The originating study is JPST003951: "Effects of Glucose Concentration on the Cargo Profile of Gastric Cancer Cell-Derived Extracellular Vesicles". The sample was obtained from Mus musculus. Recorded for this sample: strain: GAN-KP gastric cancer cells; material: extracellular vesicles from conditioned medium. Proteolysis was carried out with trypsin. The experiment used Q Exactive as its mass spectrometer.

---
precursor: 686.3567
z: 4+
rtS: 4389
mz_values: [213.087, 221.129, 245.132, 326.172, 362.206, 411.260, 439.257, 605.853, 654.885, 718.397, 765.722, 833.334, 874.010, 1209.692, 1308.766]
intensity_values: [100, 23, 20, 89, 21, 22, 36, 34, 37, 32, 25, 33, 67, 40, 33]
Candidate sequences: {"M(ox)DVDENLYPDLLVGSLSDHIVLLR": "60%"}
Ions assigned:
  1209.692 y11
  1308.766 y12
  654.885 y12++
  874.010 y16++
  833.334 b7
  326.172 int(PDL)
  439.257 int(PDLL)